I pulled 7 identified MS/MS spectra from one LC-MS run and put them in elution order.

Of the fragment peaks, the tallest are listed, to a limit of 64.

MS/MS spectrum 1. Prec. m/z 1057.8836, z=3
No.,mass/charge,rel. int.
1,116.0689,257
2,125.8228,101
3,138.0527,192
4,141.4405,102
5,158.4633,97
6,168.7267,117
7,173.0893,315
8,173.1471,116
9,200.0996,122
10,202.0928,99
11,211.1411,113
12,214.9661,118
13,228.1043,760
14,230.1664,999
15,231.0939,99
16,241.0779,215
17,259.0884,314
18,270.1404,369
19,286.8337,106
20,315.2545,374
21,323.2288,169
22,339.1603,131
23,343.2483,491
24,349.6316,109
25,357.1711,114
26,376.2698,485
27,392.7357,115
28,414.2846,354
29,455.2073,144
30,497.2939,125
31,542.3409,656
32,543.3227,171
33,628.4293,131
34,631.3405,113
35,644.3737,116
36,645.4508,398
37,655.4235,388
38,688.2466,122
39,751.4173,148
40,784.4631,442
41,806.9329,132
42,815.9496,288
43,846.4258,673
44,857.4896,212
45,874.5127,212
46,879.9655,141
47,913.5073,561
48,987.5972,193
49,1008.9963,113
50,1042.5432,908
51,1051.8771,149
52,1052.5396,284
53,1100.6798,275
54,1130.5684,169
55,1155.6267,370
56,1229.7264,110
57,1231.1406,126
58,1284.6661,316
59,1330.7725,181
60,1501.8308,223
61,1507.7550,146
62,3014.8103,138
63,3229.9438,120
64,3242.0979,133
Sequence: [+229.1629]-IAQLEEELEEEQGNTELINDRLK[+229.1629], 0.99
Peak assignments: y1 = 376.2698, y3 = 645.4508, y3^2+ = 323.2288, y5 = 874.5127, y6 = 987.5972, y7 = 1100.6798, y8 = 1229.7264, y9 = 1330.7725, y11 = 1501.8308, y11^2+ = 751.4173, y13^2+ = 879.9655, b1 = 343.2483, b2 = 414.2846, b3 = 542.3409, b4 = 655.4235, b5 = 784.4631, b6 = 913.5073, b7 = 1042.5432, b8 = 1155.6267, b9 = 1284.6661, y3-NH3 = 628.4293, y5-NH3 = 857.4896, y12-NH3^2+ = 806.9329, a1 = 315.2545, parent-H2O^3+ = 1051.8771, int. AQ = 200.0996, int. TE = 231.0939, int. EE-H2O = 241.0779, int. EE = 259.0884, intact tag = 230.1664

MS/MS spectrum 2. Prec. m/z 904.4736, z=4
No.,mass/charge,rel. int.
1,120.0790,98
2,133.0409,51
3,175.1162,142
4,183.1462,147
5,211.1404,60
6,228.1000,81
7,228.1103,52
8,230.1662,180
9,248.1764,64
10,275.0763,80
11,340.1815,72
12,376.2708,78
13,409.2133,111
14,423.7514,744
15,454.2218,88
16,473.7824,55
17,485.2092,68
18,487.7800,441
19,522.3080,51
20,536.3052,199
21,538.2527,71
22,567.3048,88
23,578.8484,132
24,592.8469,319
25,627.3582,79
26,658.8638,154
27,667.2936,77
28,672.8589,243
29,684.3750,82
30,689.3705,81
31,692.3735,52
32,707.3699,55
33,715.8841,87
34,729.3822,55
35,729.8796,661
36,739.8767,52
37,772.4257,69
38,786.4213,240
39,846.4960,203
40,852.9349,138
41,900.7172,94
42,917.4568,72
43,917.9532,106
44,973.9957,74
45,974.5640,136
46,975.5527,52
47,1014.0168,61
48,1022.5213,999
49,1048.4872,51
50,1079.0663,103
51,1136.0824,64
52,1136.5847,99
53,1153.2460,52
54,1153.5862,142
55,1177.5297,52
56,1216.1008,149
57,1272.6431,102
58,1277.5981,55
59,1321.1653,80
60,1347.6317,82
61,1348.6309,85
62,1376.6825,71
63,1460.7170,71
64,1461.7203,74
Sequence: [+229.1629]-SK[+229.1629]GDQPLC[+57.0215]NIPIENILAVERLEEESFR, 0.99
Peak assignments: y1 = 175.1162, y3 = 409.2133, y4 = 538.2527, y5 = 667.2936, y14^2+ = 852.9349, y15^2+ = 917.4568, y16^2+ = 973.9957, y17^2+ = 1022.5213, y18^2+ = 1079.0663, y19^2+ = 1136.0824, y20^2+ = 1216.1008, y21^2+ = 1272.6431, y22^2+ = 1321.1653, b4 = 846.4960, b4^2+ = 423.7514, b5^2+ = 487.7800, b6^2+ = 536.3052, b7^2+ = 592.8469, b8^2+ = 672.8589, b9^2+ = 729.8796, b10^2+ = 786.4213, y8-NH3 = 1048.4872, y9-NH3 = 1177.5297, y11-NH3 = 1347.6317, y12-NH3 = 1460.7170, y17-NH3^2+ = 1014.0168, y23-NH3^2+ = 1376.6825, int. PL-CO = 183.1462, int. PL = 211.1404, int. C[+57.0215]N = 275.0763, int. PIE = 340.1815, int. DQPL = 454.2218, int. PLC[+57.0215]N = 485.2092, int. PIENI = 567.3048, imm F = 120.0790, imm C(cam) = 133.0409, intact tag = 230.1662, y15^2+ isotope = 917.9532, y19^2+ isotope = 1136.5847, y11-NH3 isotope = 1348.6309, y12-NH3 isotope = 1461.7203

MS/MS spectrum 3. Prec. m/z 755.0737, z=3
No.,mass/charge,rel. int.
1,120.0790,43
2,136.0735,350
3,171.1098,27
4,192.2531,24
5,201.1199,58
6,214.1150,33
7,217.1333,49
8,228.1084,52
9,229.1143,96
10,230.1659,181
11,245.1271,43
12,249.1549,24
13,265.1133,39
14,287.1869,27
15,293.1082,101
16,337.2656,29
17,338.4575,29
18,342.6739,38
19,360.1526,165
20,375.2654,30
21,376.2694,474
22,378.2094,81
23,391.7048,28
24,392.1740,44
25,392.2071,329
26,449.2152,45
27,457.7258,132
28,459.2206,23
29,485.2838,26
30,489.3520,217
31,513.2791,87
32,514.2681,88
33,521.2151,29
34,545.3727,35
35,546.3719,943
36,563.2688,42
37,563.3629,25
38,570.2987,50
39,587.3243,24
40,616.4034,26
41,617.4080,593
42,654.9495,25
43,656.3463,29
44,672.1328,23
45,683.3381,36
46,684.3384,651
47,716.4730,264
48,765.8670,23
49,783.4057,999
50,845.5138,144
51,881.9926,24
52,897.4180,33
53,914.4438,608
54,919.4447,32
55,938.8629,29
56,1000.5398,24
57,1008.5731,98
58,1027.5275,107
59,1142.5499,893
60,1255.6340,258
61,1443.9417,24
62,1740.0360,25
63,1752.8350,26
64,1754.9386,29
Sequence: [+229.1629]-GPEGNVMIDLYEVAGIK[+229.1629], 0.99
Peak assignments: y1 = 376.2694, y2 = 489.3520, y3 = 546.3719, y4 = 617.4080, y5 = 716.4730, y6 = 845.5138, y7 = 1008.5731, b1 = 287.1869, b3 = 513.2791, b4 = 570.2987, b5 = 684.3384, b6 = 783.4057, b7 = 914.4438, b8 = 1027.5275, b9 = 1142.5499, b10 = 1255.6340, b7-NH3 = 897.4180, a3 = 485.2838, a5 = 656.3463, int. VA = 171.1098, int. ID-CO = 201.1199, int. NV = 214.1150, int. MI-CO = 217.1333, int. ID = 229.1143, int. MI = 245.1271, int. YE-CO = 265.1133, int. YE = 293.1082, int. MID = 360.1526, int. DLY = 392.1740, int. VMID = 459.2206, int. DLYE = 521.2151, imm Y = 136.0735, intact tag = 230.1659

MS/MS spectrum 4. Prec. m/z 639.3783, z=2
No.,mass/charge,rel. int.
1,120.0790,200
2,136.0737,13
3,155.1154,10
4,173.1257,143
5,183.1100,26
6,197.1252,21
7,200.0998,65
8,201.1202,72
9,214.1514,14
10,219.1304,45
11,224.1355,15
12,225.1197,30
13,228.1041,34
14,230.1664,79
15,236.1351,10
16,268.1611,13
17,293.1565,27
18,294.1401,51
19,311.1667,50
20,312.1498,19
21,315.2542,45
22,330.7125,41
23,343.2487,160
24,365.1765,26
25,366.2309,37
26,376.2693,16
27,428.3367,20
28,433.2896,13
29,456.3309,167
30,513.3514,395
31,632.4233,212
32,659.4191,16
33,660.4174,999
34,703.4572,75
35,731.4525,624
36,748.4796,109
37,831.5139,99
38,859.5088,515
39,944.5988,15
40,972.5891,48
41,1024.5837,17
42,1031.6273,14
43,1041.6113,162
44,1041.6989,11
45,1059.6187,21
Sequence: [+229.1629]-LIGFAQLSIS, 0.99
Peak assignments: y2 = 219.1304, b1 = 343.2487, b2 = 456.3309, b3 = 513.3514, b4 = 660.4174, b5 = 731.4525, b6 = 859.5088, b7 = 972.5891, b8 = 1059.6187, y2-H2O = 201.1202, b8-H2O = 1041.6113, a1 = 315.2542, a2 = 428.3367, a4 = 632.4233, a5 = 703.4572, a6 = 831.5139, a7 = 944.5988, a8 = 1031.6273, int. AQ = 200.0998, imm F = 120.0790, intact tag = 230.1664

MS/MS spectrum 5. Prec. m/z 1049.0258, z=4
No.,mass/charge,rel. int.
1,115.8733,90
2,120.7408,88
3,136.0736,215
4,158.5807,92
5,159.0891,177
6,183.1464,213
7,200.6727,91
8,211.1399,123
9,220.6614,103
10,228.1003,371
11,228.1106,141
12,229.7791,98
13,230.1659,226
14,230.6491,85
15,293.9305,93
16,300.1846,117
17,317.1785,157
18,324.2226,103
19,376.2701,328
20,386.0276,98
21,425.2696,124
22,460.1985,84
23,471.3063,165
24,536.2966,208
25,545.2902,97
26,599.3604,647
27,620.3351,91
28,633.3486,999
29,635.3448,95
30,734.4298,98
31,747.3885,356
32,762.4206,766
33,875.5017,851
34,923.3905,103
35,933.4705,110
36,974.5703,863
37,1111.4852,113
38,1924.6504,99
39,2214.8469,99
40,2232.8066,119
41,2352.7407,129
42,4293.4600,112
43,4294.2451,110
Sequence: [+229.1629]-GALQYLVPILTQTLTK[+229.1629]QDENDDDDDWNPC[+57.0215]K[+229.1629], 0.90
Peak assignments: y1 = 376.2701, y2 = 536.2966, y3 = 633.3486, y3^2+ = 317.1785, y4 = 747.3885, y5 = 933.4705, b3 = 471.3063, b4 = 599.3604, b5 = 762.4206, b6 = 875.5017, b7 = 974.5703, a5 = 734.4298, int. PI-CO = 183.1464, int. PI = 211.1399, int. PIL = 324.2226, int. PILT = 425.2696, imm Y = 136.0736, imm W = 159.0891, intact tag = 230.1659

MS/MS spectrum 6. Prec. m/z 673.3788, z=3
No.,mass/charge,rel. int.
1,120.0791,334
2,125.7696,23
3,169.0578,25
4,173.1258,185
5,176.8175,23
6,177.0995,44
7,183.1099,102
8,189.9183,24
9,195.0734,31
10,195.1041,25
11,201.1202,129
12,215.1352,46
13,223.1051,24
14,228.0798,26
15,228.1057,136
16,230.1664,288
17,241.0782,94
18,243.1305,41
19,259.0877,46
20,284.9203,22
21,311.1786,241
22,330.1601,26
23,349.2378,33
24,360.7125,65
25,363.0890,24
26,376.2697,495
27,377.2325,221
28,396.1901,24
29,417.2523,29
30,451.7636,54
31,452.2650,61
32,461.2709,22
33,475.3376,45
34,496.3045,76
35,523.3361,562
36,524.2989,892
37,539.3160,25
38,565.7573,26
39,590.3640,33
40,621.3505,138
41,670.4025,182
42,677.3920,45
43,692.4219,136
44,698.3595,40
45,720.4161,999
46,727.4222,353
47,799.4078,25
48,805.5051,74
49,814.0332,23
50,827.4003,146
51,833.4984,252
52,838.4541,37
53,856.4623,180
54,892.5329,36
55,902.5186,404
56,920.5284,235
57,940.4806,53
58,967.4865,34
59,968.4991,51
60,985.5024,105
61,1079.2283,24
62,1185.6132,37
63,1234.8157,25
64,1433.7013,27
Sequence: [+229.1629]-FFPVISLEEGFFK[+229.1629], 0.99
Peak assignments: y1 = 376.2697, y2 = 523.3361, y3 = 670.4025, y4 = 727.4222, y5 = 856.4623, y6 = 985.5024, y8 = 1185.6132, b1 = 377.2325, b2 = 524.2989, b3 = 621.3505, b4 = 720.4161, b5 = 833.4984, b6 = 920.5284, y5-H2O = 838.4541, y6-H2O = 967.4865, b6-H2O = 902.5186, a1 = 349.2378, a2 = 496.3045, a4 = 692.4219, a5 = 805.5051, a6 = 892.5329, int. IS-CO = 173.1258, int. IS-H2O = 183.1099, int. IS = 201.1202, int. LE-CO = 215.1352, int. EE-H2O = 241.0782, int. LE = 243.1305, int. EE = 259.0877, int. SLE = 330.1601, imm F = 120.0791, intact tag = 230.1664

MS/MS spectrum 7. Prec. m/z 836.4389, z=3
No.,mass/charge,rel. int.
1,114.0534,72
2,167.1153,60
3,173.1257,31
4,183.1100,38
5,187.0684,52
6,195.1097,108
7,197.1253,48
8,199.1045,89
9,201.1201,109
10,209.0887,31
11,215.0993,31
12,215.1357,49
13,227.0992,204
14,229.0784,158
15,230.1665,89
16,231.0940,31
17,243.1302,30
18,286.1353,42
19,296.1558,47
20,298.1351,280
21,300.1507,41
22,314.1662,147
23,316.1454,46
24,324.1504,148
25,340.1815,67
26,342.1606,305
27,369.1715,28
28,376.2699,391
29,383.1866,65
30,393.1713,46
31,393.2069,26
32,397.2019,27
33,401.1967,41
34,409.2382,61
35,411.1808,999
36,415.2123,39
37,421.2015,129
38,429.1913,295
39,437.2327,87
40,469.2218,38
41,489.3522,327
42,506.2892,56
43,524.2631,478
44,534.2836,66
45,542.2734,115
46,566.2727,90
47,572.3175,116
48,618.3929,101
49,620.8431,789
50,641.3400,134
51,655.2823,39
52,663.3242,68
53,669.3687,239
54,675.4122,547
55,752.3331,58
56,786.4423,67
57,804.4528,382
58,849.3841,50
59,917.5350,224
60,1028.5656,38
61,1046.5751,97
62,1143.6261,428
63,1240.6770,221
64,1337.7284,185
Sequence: [+42.0106]-ADLSLVDALTEPPPEIEGEIK[+229.1629], 0.99
Peak assignments: y1 = 376.2699, y2 = 489.3522, y3 = 618.3929, y4 = 675.4122, y5 = 804.4528, y6 = 917.5350, y7 = 1046.5751, y8 = 1143.6261, y8^2+ = 572.3175, y9 = 1240.6770, y9^2+ = 620.8431, y10 = 1337.7284, y10^2+ = 669.3687, b1 = 114.0534, b2 = 229.0784, b3 = 342.1606, b4 = 429.1913, b5 = 542.2734, b6 = 641.3400, y5-H2O = 786.4423, y7-H2O = 1028.5656, b3-H2O = 324.1504, b4-H2O = 411.1808, b5-H2O = 524.2631, a3 = 314.1662, a4 = 401.1967, int. PP-CO = 167.1153, int. LS-CO = 173.1257, int. LS-H2O = 183.1100, int. DA = 187.0684, int. PP = 195.1097, int. LT-H2O = 197.1253, int. EP-CO = 199.1045, int. LS = 201.1201, int. EP-H2O = 209.0887, int. VD = 215.0993, int. LT = 215.1357, int. EP = 227.0992, int. TE = 231.0940, int. EI = 243.1302, int. VDA = 286.1353, int. DLS-H2O = 298.1351, int. DAL = 300.1507, int. DLS = 316.1454, int. PEI = 340.1815, int. SLVD = 415.2123, int. EPPP = 421.2015, int. PPEI = 437.2327, int. PEIE = 469.2218, int. PPPEI = 534.2836, int. PPEIE = 566.2727, int. PEIEGE = 655.2823, int. PPPEIE = 663.3242, intact tag = 230.1665

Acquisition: Sample species: Mus musculus. The sample: run type: fraction series; material: striatum; mixed conditions: vehicle + L-dopa and sitagliptin + L-dopa; fraction: fraction 03. Protein digestion was performed with trypsin. Mass spectrometer: Orbitrap Exploris 240. Fragmentation method: HCD.